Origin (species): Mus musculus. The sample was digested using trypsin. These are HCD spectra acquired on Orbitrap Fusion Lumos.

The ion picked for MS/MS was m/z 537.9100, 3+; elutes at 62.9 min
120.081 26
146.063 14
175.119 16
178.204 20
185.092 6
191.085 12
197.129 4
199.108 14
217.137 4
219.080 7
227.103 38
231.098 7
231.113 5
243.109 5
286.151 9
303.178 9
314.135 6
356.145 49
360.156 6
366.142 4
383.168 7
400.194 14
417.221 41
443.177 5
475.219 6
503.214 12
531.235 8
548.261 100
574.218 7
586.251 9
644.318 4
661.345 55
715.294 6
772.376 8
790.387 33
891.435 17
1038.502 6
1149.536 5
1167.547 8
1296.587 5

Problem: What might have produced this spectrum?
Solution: MSPEEFTEIMNQR
Match confidence: high

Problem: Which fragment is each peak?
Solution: 120.081 -> immonium F, 175.119 -> y1, 185.092 -> internal SP, 191.085 -> a2, 199.108 -> internal PE-CO, 219.080 -> b2, 227.103 -> internal PE, 231.098 -> internal TE, 243.109 -> internal NQ, 286.151 -> y2-NH3, 303.178 -> y2, 314.135 -> internal SPE, 356.145 -> internal PEE, 400.194 -> y3-NH3, 417.221 -> y3, 443.177 -> internal SPEE, 475.219 -> internal TEIM, 503.214 -> internal PEEF, 531.235 -> y4-NH3, 548.261 -> y4, 574.218 -> b5, 644.318 -> y5-NH3, 661.345 -> y5, 772.376 -> y6-H2O, 790.387 -> y6, 891.435 -> y7, 1038.502 -> y8, 1149.536 -> y9-H2O, 1167.547 -> y9, 1296.587 -> y10

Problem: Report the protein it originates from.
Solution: Hydroxymethylglutaryl-CoA synthase, mitochondrial (Hmgcs2, P54869), residues 455 to 467.

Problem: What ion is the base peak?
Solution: For m/z 548.261, the assignment is y4: the last 4 residues (MNQR), charge 1+.